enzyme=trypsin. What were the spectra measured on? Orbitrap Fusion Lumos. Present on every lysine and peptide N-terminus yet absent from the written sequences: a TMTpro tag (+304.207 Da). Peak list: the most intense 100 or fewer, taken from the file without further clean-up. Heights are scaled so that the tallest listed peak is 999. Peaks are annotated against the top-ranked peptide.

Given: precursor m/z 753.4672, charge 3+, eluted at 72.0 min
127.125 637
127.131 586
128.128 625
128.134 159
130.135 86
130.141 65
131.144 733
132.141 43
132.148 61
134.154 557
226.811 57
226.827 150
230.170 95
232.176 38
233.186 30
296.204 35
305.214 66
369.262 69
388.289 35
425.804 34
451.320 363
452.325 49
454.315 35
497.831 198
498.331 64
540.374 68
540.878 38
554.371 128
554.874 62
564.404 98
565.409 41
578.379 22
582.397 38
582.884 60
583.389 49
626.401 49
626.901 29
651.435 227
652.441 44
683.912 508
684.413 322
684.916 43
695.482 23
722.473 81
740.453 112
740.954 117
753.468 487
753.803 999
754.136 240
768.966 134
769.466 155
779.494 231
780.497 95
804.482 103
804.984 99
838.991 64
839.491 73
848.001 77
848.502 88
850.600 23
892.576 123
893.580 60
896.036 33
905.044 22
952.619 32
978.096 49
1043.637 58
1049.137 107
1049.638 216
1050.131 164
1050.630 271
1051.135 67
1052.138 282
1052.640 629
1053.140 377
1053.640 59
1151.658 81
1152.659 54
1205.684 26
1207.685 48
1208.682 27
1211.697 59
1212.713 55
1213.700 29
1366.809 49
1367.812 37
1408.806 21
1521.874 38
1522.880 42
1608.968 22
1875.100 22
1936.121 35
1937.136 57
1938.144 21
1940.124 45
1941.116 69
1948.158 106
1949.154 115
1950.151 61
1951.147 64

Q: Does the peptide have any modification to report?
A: No reportable modification.

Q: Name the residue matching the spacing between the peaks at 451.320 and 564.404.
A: Delta = 113.084; match: leucine or isoleucine (L/I) (residue mass 113.084).

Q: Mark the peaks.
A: 451.320 (y1 +K); 564.404 (y2 +I); 651.435 (y3 +S); 722.473 (y4 +A); 779.494 (y5 +G); 892.576 (y6 +L); 1151.658 (y9 +GSD); 1408.806 (y12 +GSI); 1521.874 (y13 +L); 369.262 (b1(2+) +K); 850.600 (b2 +L); 425.804 (b2(2+)); 454.315 (b3(2+) +G); 497.831 (b4(2+) +S); 554.371 (b5(2+) +I); 582.884 (b6(2+) +G); 626.401 (b7(2+) +S); 1366.809 (b8 +D); 683.912 (b8(2+)); 740.453 (b9(2+) +L); 768.966 (b10(2+) +G); 804.482 (b11(2+) +A); 848.001 (b12(2+) +S); 838.991 (b12-H2O(2+)); 839.491 (b12-NH3(2+)); 896.036 (b13-NH3(2+)); 753.468 (parent(3+)); 305.214 (tag ion); 127.125 (tag reporter); 127.131 (tag reporter); 128.128 (tag reporter); 128.134 (tag reporter); 130.135 (tag reporter); 130.141 (tag reporter); 131.144 (tag reporter); 132.141 (tag reporter); 132.148 (tag reporter); 134.154 (tag reporter); 452.325 (y1 isotope); 498.331 (b4(2+) isotope); 554.874 (b5(2+) isotope); 565.409 (y2 isotope); 583.389 (b6(2+) isotope); 626.901 (b7(2+) isotope); 652.441 (y3 isotope); 684.413 (b8(2+) isotope); 684.916 (b8(2+) 2nd isotope); 740.954 (b9(2+) isotope); 753.803 (parent(3+) isotope); 754.136 (parent(3+) 2nd isotope); 769.466 (b10(2+) isotope); 780.497 (y5 isotope); 804.984 (b11(2+) isotope); 848.502 (b12(2+) isotope); 893.580 (y6 isotope); 1152.659 (y9 isotope); 1367.812 (b8 isotope); 1522.880 (y13 isotope)

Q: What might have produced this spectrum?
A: {"KLGSIGSDLGASIK": "very high, 99%"}

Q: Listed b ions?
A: b1, b2, b3, b4, b5, b6, b7, b8, b9, b10, b11 and b12.